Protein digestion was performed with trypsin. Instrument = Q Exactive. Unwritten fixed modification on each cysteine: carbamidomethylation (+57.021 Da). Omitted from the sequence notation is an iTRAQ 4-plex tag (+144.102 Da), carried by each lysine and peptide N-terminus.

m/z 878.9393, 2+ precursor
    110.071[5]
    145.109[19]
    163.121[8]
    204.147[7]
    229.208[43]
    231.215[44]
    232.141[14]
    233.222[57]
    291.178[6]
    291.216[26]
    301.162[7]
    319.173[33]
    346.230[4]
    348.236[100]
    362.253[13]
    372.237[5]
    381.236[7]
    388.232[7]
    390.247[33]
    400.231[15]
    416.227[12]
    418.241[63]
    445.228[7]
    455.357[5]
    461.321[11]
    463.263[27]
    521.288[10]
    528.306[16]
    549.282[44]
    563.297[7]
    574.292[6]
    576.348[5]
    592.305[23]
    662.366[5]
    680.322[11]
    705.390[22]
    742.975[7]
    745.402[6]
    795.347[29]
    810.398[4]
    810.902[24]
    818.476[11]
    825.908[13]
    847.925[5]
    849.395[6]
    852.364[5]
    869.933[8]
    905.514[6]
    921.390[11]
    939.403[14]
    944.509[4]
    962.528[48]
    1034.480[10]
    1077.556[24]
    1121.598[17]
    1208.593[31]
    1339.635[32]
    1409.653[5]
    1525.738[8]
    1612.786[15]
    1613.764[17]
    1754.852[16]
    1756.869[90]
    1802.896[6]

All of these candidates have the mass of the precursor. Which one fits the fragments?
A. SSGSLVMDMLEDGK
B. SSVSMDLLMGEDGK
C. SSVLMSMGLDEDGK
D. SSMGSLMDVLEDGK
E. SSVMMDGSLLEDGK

E
Tally of matched b and y ions: 9 for A, 10 for B, 11 for C, 9 for D and 21 for E.

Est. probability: 99%
Fragment annotation:
y2 348.236
p 1756.869
b3 418.241
y8 962.528
b4 549.282
a3 390.247
b2 319.173
y11 1339.635
y10 1208.593
b6 795.347
y3 463.263
y1 291.216
y9 1077.556
y4 592.305
y5 705.390
tag ion 145.109
b3-H2O 400.231
b8 939.403
b1 232.141
b5 680.322
b8-H2O 921.390
y6 818.476
a4 521.288
b9-H2O 1034.480
y13 1525.738
p-H2O 2+ 869.933
a1 204.147
b2-H2O 301.162
y4-H2O 574.292
y7 905.514
a2 291.178
b7 852.364
b12 1409.653
y8-H2O 944.509